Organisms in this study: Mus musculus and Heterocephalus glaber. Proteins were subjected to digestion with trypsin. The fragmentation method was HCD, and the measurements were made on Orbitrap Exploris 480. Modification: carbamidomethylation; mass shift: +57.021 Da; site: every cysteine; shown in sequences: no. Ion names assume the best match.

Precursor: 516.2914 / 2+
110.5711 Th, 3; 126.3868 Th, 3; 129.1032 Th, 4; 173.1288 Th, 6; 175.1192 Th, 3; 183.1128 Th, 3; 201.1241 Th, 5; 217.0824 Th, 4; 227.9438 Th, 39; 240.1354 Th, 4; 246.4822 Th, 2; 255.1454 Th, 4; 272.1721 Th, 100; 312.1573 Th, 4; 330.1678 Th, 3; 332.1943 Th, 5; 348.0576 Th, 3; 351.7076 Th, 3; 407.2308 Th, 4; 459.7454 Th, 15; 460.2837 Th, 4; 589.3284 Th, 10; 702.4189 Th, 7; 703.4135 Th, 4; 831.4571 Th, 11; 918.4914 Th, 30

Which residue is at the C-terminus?
Lysine, i.e. K.

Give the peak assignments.
y3	332.1943
y4	460.2837
y5	589.3284
y6	702.4189
y6^2	351.7076
y7	831.4571
y8	918.4914
y8^2	459.7454
b2	201.1241
b3	330.1678
y1-18	129.1032
y7-18^2	407.2308
b2-18	183.1128
b3-18	312.1573
a2	173.1288

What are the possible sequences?
  ISELEKGQK, near certain, 99%

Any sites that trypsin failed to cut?
The sequence shows 1: after K6.

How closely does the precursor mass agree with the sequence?
A theoretical m/z of 516.2902 puts the error at +2.3 ppm.

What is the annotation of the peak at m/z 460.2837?
The signal at m/z 460.2837 corresponds to y4, namely the last 4 residues (KGQK), charge 1+.